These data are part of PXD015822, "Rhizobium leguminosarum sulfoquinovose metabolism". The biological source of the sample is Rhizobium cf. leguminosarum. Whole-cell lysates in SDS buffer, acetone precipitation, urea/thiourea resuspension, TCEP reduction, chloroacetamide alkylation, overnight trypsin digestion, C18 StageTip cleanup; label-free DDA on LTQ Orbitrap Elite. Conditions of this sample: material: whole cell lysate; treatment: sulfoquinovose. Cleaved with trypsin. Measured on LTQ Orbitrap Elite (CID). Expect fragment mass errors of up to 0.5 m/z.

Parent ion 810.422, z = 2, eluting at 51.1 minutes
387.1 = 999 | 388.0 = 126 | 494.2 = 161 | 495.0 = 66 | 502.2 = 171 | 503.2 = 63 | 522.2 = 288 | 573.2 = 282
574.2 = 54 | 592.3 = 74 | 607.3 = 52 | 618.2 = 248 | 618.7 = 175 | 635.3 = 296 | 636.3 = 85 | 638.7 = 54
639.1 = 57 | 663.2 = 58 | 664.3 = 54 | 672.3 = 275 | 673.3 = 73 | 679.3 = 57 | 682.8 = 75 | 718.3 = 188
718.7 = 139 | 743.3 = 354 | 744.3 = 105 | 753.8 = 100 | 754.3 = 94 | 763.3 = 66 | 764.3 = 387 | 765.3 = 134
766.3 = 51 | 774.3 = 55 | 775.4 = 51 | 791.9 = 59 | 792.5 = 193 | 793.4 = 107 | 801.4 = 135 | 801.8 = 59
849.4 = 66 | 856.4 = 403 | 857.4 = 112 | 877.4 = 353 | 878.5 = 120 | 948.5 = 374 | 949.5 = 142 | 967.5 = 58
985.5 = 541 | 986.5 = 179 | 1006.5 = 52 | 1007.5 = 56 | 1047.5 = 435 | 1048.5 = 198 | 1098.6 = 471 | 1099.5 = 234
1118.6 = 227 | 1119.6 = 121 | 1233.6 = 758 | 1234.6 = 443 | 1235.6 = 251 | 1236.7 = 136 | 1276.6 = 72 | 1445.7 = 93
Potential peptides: {"IAAEHLELAVADPDR": "99%"}
Theoretical neutral mass: 1618.8315 Da
Share of listed intensity explained: 86%
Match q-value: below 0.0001
Measured neutral mass: 1618.829 Da
Fragment matches:
y_3	387.1
y_3 iso1	388.0
a_5	494.2
y_4	502.2
y_4 iso1	503.2
b_5	522.2
y_5	573.2
y_5 iso1	574.2
a_6	607.3
y_11^2+ or b_6-NH3	618.2
b_6	635.3
b_6 iso1	636.3
y_6	672.3
y_6 iso1	673.3
y_12^2+	682.8
y_13^2+	718.3
y_7	743.3
y_7 iso1	744.3
y_14^2+	753.8
b_7	764.3
b_7 iso1	765.3
parent-H2O^2+	801.4
a_8	849.4
y_8	856.4
y_8 iso1	857.4
b_8	877.4
b_8 iso1	878.5
b_9	948.5
b_9 iso1	949.5
y_9-H2O	967.5
y_9	985.5
y_9 iso1	986.5
b_10	1047.5
b_10 iso1	1048.5
y_10	1098.6
y_10 iso1	1099.5
b_11	1118.6
b_11 iso1	1119.6
b_12	1233.6
b_12 iso1	1234.6
y_11	1235.6
y_11 iso1	1236.7
b_14	1445.7